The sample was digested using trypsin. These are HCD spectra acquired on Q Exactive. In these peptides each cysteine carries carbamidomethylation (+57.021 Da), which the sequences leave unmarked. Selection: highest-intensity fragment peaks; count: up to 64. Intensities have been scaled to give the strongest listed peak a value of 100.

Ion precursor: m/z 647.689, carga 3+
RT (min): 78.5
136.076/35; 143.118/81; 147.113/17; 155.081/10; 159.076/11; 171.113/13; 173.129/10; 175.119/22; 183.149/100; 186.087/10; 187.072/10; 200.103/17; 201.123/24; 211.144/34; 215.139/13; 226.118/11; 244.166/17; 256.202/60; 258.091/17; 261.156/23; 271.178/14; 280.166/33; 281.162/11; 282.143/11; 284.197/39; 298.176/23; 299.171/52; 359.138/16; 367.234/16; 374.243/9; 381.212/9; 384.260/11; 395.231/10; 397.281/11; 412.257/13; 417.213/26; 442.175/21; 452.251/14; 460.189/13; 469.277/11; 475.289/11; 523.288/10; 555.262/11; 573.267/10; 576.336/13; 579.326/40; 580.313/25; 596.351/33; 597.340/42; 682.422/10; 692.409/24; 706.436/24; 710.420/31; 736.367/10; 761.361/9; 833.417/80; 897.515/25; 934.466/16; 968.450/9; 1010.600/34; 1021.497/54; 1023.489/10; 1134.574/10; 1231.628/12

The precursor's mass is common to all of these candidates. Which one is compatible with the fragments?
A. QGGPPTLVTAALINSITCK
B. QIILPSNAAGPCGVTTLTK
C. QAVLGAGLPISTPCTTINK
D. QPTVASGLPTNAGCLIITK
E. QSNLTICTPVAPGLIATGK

C fits best. Matching the b and y ions to the spectrum gives 2 for A, 1 for B, 18 for C, 2 for D and 1 for E.

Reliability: near certain
Fragment assignments:
* 143.118 = internal AV-28
* 147.113 = y1
* 171.113 = internal AV
* 173.129 = internal IS-28
* 183.149 = internal LP-28
* 186.087 = internal GAG
* 200.103 = b2
* 201.123 = internal IS
* 211.144 = internal LP
* 215.139 = internal TI
* 258.091 = internal PC
* 261.156 = y2
* 271.178 = a3
* 280.166 = internal PIS-18
* 281.162 = b3-18
* 282.143 = b3-17
* 284.197 = internal AVL
* 298.176 = internal PIS
* 299.171 = b3
* 359.138 = internal TPC
* 374.243 = y3
* 384.260 = a4
* 395.231 = b4-17
* 412.257 = b4
* 417.213 = y7^2
* 452.251 = b5-17
* 460.189 = internal TPCT
* 469.277 = b5
* 475.289 = y4
* 523.288 = b6-17
* 573.267 = internal PCTTI
* 576.336 = y5
* 579.326 = b7-18
* 580.313 = b7-17
* 597.340 = b7
* 682.422 = a8
* 692.409 = b8-18
* 710.420 = b8
* 736.367 = y6
* 833.417 = y7
* 934.466 = y8
* 1021.497 = y9
* 1134.574 = y10
* 1231.628 = y11